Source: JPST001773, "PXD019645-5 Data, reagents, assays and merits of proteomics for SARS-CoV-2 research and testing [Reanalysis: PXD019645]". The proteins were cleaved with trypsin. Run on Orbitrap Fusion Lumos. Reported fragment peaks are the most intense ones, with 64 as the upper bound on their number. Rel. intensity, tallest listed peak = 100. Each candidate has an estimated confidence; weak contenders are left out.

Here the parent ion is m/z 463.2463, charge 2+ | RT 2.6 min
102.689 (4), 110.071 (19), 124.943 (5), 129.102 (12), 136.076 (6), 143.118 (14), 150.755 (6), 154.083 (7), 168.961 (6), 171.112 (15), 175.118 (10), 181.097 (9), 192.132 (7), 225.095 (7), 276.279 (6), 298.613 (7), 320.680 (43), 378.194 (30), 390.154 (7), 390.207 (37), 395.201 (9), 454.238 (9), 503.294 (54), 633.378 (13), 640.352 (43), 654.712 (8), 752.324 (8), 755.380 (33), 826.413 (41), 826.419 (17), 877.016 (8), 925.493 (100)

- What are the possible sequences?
  VADHIQSR (99%)

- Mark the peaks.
  110.071 (immonium H) | 143.118 (a2) | 171.112 (b2) | 175.118 (y1) | 320.680 (y5++) | 378.194 (y6++) | 390.207 (y3) | 454.238 (precursor-H2O++) | 503.294 (y4) | 640.352 (y5) | 755.380 (y6) | 826.419 (y7)

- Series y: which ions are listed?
  y1, y3, y4, y5, y6 and y7.